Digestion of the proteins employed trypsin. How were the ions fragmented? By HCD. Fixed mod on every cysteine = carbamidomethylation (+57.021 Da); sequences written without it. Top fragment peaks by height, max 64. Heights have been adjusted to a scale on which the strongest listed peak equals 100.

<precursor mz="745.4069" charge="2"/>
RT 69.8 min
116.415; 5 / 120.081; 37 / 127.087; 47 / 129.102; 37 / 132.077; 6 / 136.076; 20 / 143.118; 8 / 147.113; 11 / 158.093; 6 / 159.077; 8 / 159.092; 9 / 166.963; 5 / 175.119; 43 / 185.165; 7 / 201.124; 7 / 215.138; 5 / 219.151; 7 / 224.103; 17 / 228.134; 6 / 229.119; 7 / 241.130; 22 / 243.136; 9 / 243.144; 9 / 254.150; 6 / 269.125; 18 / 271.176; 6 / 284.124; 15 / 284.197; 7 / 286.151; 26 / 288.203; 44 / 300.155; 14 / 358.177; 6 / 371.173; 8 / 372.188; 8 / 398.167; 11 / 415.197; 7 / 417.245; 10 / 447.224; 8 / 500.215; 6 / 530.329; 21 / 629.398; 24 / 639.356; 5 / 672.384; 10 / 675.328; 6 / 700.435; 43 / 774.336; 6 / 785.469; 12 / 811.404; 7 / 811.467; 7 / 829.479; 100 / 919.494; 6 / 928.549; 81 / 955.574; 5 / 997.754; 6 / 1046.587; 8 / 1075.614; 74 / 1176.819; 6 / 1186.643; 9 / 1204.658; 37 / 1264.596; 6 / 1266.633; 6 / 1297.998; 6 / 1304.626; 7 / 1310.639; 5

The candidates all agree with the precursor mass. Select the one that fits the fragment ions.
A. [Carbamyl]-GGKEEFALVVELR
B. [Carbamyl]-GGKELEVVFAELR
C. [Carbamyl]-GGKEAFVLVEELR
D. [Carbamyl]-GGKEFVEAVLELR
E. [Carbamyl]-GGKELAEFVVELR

D ([Carbamyl]-GGKEFVEAVLELR). Matched ions (b and y): 7 for A, 7 for B, 7 for C, 12 for D and 8 for E.

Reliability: 0.99
Fragment assignments: [(829.479, "y7"), (928.549, "y8"), (1075.614, "y9"), (288.203, "y2"), (700.435, "y6"), (175.119, "y1"), (1204.658, "y10"), (120.081, "imm. F"), (286.151, "b3"), (629.398, "y5"), (530.329, "y4"), (269.125, "b3-NH3"), (300.155, "int VEA"), (398.167, "b4-NH3"), (417.245, "y3"), (1186.643, "y10-H2O"), (243.136, "int LE"), (447.224, "int FVEA"), (415.197, "b4"), (229.119, "int VE"), (811.467, "y7-H2O"), (284.197, "int AVL"), (201.124, "int VE-CO"), (158.093, "y1-NH3"), (271.176, "y2-NH3"), (215.138, "int LE-CO")]